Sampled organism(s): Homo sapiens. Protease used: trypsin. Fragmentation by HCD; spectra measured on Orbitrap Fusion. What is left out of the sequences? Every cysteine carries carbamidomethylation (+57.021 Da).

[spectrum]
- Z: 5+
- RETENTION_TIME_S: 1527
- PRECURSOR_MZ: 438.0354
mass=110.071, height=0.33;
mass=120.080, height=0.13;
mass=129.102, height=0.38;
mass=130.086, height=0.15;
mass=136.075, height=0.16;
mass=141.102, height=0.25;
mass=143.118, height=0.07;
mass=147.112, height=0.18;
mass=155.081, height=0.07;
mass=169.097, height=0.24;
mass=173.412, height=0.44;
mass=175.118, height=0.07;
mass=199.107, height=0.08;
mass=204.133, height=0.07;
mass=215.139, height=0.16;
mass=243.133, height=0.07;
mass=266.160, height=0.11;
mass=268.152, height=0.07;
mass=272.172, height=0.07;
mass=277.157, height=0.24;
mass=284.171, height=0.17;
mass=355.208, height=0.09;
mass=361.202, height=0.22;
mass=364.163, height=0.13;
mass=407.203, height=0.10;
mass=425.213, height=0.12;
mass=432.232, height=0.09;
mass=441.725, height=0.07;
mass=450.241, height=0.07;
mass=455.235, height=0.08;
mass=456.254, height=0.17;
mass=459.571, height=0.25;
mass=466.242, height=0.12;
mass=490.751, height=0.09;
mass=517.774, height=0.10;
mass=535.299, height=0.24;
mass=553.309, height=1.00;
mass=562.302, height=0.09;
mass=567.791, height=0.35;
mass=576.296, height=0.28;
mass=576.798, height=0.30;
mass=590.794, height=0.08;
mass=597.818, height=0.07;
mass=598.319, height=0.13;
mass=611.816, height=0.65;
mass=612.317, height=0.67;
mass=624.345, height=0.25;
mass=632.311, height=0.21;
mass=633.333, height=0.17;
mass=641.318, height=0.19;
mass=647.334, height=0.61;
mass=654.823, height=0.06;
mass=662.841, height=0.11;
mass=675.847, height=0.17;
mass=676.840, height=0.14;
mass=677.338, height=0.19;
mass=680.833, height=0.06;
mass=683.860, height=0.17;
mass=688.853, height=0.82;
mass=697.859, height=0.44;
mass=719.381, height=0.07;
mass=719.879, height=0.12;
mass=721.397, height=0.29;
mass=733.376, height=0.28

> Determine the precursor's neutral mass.
2185.141 Da = 5 × (m/z − 1.00728).

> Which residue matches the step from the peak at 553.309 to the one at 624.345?
Measured gap 71.036 versus residue mass 71.037: a match to alanine (A).

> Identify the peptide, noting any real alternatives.
LEGGGERRGAPAAATAPAPTAHK
Conf.: 0.99

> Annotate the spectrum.
- y1, 147.112
- y2, 284.171
- y3, 355.208
- y4, 456.254
- y5, 553.309
- y5 2+, 277.157
- y6, 624.345
- y7, 721.397
- y7 2+, 361.202
- b2, 243.133
- b12 2+, 576.296
- b13 2+, 611.816
- b14 2+, 647.334
- b15 2+, 697.859
- b16 2+, 733.376
- y1-H2O, 129.102
- y1-NH3, 130.086
- y2-H2O, 266.160
- y5-H2O, 535.299
- y5-H2O 2+, 268.152
- b15-H2O 2+, 688.853
- a2, 215.139
- int. AP-CO, 141.102
- int. AP, 169.097
- int. PT, 199.107
- int. PTAH, 407.203
- imm H, 110.071
- b12 2+ 13C, 576.798
- b13 2+ 13C, 612.317

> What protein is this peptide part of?
Histone H1.10 (H1-10, Q92522), residues 121 to 143.

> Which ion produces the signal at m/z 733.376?
Peak at m/z 733.376, assigned b16 2+: the first 16 residues (LEGGGERRGAPAAATA), charge 2+.